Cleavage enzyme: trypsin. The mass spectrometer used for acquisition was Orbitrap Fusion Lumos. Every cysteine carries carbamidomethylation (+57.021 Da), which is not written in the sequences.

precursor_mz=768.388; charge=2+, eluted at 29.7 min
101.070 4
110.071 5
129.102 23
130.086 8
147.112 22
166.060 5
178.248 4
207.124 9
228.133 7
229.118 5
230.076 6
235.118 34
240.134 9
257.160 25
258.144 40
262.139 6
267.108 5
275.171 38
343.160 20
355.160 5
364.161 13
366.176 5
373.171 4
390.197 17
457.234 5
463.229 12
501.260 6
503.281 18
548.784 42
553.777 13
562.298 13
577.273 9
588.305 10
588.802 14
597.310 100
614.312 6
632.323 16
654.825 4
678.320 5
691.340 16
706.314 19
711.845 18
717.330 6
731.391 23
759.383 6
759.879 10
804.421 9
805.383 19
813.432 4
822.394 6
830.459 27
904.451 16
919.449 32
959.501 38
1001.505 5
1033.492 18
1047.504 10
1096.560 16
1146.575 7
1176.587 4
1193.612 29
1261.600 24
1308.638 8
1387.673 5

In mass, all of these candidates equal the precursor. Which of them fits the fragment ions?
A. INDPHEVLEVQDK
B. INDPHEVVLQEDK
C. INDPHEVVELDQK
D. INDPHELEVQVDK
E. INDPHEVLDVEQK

Option C: INDPHEVVELDQK.

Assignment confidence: 99%
Peak assignments: 147.112 y1; 275.171 y2; 390.197 y3; 503.281 y4; 632.323 y5; 731.391 y6; 830.459 y7; 959.501 y8; 1096.560 y9; 548.784 y9^2; 1193.612 y10; 597.310 y10^2; 1308.638 y11; 654.825 y11^2; 711.845 y12^2; 228.133 b2; 343.160 b3; 577.273 b5; 706.314 b6; 805.383 b7; 904.451 b8; 1033.492 b9; 1146.575 b10; 1261.600 b11; 129.102 y1-H2O; 130.086 y1-NH3; 257.160 y2-H2O; 258.144 y2-NH3; 373.171 y3-NH3; 614.312 y5-H2O; 813.432 y7-NH3; 1176.587 y10-NH3; 588.305 y10-H2O^2; 588.802 y10-NH3^2; 678.320 a6; 759.383 precursor-H2O^2; 759.879 precursor-NH3^2; 207.124 int(PH-CO); 229.118 int(EV); 230.076 int(ND); 235.118 int(PH); 267.108 int(HE); 364.161 int(PHE); 366.176 int(HEV); 463.229 int(PHEV); 562.298 int(PHEVV); 691.340 int(PHEVVE); 101.070 imm Q; 110.071 imm H